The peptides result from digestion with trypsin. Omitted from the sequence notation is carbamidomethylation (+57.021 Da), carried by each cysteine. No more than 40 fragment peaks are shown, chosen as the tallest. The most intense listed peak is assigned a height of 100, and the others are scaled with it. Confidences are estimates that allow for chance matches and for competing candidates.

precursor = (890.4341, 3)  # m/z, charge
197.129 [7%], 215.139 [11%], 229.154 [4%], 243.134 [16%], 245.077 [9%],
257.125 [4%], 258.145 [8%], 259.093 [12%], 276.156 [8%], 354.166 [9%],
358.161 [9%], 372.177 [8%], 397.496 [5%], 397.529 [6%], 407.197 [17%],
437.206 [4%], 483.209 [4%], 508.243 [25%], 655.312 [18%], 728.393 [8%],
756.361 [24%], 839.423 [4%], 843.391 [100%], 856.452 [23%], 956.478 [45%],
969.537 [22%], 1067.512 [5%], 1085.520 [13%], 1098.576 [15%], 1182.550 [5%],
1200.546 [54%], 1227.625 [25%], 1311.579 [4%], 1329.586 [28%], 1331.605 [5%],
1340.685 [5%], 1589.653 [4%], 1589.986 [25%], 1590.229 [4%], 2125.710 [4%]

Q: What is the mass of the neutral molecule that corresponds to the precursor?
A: Neutral mass: 2668.280 Da; formula: (m/z − 1.00728) × 3.

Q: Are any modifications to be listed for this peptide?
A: No.

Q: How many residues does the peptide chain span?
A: A total of 22 residues.

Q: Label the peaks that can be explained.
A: 215.139: internal IE-CO; 243.134: internal IE; 245.077: internal ED; 257.125: internal QQ; 258.145: y2-H2O+; 259.093: internal EE; 276.156: y2+; 354.166: internal IEE-H2O; 358.161: internal LED; 372.177: internal IEE; 407.197: y3+; 437.206: internal STFT; 508.243: y4+; 655.312: y5+; 728.393: b6+; 756.361: y6+; 839.423: b7-NH3+; 843.391: y7+; 856.452: b7+; 956.478: y8+; 969.537: b8+; 1067.512: y9-H2O+; 1085.520: y9+; 1098.576: b9+; 1200.546: y10+; 1227.625: b10+; 1311.579: y11-H2O+; 1329.586: y11+

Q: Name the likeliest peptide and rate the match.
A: LKETQQQIEELEDEISTFTMEK
Confidence: very high, 98%
Other possibilities: none close

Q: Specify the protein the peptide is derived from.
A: Paramyosin (A0A3Q0KFC9), residues 1546 to 1567 (not unique: other genes encoding it, 1).